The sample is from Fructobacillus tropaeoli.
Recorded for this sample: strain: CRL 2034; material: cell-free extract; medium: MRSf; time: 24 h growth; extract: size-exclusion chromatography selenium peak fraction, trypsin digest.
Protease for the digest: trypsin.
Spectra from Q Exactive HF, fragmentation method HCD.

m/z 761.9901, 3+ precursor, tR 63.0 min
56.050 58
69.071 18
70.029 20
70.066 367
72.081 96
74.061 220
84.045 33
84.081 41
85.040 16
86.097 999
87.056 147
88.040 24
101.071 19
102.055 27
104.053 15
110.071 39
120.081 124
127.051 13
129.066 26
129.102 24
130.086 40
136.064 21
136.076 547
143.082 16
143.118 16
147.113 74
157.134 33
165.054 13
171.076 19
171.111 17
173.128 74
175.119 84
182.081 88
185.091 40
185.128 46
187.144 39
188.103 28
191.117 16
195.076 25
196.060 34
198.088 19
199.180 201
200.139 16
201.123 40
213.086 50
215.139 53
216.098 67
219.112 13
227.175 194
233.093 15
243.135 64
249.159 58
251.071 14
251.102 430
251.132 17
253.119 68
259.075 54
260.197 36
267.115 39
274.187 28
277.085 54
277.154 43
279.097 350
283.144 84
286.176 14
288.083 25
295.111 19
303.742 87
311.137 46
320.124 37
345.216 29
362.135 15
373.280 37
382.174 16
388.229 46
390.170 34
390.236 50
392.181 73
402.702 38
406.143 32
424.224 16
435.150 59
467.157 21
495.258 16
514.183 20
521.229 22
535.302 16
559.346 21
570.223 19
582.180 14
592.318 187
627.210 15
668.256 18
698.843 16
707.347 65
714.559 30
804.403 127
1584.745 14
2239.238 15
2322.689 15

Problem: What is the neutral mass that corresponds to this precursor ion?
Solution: Multiplying (m/z − 1.00728) by 3 gives a neutral mass of 2282.948 Da.

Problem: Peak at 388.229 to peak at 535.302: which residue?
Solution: Peak-to-peak difference 147.073; matches phenylalanine (F), residue mass 147.068.

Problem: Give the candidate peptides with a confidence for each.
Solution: DYIEM[Oxidation]FGDDYNTPDGFNVR
Conf.: very high

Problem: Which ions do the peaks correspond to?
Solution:
175.119: y1
274.187: y2
388.229: y3
535.302: y4
592.318: y5
707.347: y6
804.403: y7
402.702: y7 2+
279.097: b2
392.181: b3
521.229: b4
668.256: b5
88.040: a1
251.102: a2
185.091: internal-PD-CO
188.103: internal-NT-CO
198.088: internal-NT-H2O
213.086: internal-PD
215.139: internal-IE-CO
216.098: internal-NT
243.135: internal-IE
249.159: internal-YI-CO
259.075: internal-EM[Oxidation]-H2O
267.115: internal-M[Oxidation]F-CO
277.085: internal-EM[Oxidation]
277.154: internal-YI
288.083: internal-GDD
295.111: internal-M[Oxidation]F
320.124: internal-FGD
390.170: internal-IEM[Oxidation]
435.150: internal-FGDD
467.157: internal-M[Oxidation]FGD
70.066: Imm-P
72.081: Imm-V
74.061: Imm-T
84.045: Imm-E-H2O
86.097: Imm-L/I
87.056: Imm-N
102.055: Imm-E
104.053: Imm-M
120.081: Imm-F
136.076: Imm-Y